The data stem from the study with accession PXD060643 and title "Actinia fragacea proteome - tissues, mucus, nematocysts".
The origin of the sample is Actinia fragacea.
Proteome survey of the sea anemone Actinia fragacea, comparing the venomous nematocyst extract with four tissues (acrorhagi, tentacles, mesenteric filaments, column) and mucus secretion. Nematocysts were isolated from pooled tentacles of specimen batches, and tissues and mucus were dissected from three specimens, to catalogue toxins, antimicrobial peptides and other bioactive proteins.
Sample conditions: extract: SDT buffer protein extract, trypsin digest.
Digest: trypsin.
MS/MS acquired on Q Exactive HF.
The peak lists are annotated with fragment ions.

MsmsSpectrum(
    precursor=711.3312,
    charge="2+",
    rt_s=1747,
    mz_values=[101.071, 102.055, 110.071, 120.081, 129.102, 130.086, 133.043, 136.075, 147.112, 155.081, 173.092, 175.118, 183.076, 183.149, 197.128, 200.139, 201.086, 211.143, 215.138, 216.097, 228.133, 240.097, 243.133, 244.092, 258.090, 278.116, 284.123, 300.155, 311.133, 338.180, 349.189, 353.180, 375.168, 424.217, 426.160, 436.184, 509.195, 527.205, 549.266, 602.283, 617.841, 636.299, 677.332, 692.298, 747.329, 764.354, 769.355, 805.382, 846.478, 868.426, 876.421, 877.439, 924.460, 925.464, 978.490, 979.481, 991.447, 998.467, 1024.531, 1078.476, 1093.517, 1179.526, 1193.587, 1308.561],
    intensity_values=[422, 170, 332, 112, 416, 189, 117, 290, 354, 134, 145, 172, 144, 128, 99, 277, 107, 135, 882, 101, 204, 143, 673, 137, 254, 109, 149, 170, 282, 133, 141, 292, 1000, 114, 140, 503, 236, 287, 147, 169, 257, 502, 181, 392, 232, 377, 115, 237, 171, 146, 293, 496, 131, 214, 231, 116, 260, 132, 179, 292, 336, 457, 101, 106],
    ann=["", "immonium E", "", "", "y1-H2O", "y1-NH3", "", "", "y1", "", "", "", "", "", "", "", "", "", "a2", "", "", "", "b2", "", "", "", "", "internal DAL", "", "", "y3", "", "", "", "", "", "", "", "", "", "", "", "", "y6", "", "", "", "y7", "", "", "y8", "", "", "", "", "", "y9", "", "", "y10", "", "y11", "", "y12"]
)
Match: IETSDALNNDAMK - 99%
Chemical formula: C57H96N16O24S | Calculated monoisotopic mass: 1420.6504 Da | Error: -1.8 ppm | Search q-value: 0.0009 | From protein: Radial spoke head 14 homolog (LOC116292196, A0A6P8HFX7)